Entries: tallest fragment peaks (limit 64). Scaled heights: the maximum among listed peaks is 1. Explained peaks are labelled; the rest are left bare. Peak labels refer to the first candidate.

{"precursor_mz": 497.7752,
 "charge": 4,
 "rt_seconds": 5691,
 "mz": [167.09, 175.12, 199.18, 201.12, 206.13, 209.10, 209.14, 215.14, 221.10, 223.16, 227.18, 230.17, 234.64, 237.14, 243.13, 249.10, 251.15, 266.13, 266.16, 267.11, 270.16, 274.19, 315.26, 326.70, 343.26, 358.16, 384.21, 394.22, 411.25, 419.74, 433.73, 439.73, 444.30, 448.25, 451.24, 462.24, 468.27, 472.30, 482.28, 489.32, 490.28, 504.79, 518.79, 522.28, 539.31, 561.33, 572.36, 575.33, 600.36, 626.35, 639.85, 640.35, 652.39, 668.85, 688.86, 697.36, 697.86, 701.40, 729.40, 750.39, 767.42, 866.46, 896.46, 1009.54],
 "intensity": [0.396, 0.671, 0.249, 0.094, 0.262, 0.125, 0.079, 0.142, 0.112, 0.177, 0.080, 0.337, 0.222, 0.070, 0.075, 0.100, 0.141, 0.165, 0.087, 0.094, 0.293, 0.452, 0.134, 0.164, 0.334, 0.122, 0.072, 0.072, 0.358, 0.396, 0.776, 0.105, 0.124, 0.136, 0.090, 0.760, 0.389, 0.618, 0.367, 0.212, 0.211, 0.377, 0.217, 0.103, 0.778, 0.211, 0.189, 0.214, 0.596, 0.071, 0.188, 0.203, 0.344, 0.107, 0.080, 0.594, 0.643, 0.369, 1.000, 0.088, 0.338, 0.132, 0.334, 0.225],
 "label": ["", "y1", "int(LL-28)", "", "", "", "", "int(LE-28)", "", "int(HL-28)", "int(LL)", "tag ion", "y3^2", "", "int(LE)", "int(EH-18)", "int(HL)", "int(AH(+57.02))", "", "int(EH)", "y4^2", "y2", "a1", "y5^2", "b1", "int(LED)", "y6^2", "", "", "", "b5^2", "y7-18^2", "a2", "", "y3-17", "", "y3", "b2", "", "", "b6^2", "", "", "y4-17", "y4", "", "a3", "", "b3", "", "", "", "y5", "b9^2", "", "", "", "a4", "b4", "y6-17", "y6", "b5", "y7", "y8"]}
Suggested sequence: (+229.16)-LEQEHLLEDIAH(+57.02)VR
Posterior probability: 75%
Precursor neutral mass: 1987.072 Da

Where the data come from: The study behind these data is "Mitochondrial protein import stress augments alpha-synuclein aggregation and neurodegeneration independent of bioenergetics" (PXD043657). Source species: Mus musculus. Sample conditions: material: spinal cord, Triton X-100 insoluble fraction; extract: 0.5% Triton X-100 insoluble fraction. The protease used was trypsin. Acquired on Orbitrap Fusion Lumos.